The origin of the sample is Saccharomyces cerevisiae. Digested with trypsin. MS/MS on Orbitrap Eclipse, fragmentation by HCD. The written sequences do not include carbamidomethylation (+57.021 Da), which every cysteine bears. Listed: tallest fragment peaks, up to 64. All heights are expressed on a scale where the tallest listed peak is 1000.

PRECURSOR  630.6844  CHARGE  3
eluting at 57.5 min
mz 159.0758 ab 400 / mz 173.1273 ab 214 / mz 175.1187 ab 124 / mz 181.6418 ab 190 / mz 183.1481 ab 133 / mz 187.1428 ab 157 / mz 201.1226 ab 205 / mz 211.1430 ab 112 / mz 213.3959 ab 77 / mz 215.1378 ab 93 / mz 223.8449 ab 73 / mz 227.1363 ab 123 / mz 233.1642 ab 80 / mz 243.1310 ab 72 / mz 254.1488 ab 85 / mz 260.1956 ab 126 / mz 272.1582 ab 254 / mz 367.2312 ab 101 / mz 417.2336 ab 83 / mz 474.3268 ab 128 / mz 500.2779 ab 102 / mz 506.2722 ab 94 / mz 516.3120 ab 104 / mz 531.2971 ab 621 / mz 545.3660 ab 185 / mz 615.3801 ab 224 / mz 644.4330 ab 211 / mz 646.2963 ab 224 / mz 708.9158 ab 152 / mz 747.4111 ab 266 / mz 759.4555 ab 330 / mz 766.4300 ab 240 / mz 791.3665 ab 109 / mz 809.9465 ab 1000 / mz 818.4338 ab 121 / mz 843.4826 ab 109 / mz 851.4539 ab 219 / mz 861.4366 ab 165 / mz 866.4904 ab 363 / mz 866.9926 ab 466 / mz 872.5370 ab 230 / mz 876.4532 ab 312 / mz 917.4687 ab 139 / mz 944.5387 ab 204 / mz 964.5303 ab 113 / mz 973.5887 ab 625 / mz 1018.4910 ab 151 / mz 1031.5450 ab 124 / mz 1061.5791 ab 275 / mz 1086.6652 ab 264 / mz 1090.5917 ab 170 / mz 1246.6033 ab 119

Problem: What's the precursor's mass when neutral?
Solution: The expression (m/z − 1.00728) × 3 evaluates to 1889.031 Da.

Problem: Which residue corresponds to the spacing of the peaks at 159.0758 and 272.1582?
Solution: A difference of 113.0824 is observed; it matches leucine or isoleucine (L/I), residue mass 113.0841.

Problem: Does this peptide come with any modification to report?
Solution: Nope.

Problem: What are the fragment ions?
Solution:
260.1956 → y(2) +IK
187.1428 → y(3)++ +L
474.3268 → y(4) +T
545.3660 → y(5) +A
644.4330 → y(6) +V
759.4555 → y(7) +D
872.5370 → y(8) +L
973.5887 → y(9) +T
1086.6652 → y(10) +I
708.9158 → y(13)++ +SDK
766.4300 → y(14)++ +D
809.9465 → y(15)++ +S
866.4904 → y(16)++ +L
159.0758 → b(2) +SA
272.1582 → b(3) +L
917.4687 → b(9)
1018.4910 → b(10) +T
1246.6033 → b(12) +LD
254.1488 → b(3)-H2O
173.1273 → internal LS-CO
201.1226 → internal LS
215.1378 → internal IT
866.9926 → y(16)++ M+1

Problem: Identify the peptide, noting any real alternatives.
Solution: SALSDSDKITLDVATLIK, 99%

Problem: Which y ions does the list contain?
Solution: y2, y3, y4, y5, y6, y7, y8, y9, y10, y13, y14, y15 and y16.

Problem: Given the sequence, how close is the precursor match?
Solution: Against the calculated m/z of 630.6859, the error is -2.3 ppm.

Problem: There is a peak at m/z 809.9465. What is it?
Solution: Peak m/z 809.9465 -> y(15)++: the last 15 residues (SDSDKITLDVATLIK), charge 2+.

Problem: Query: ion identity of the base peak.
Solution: You are looking at y(15)++ at m/z 809.9465, which corresponds to the last 15 residues (SDSDKITLDVATLIK), charge 2+.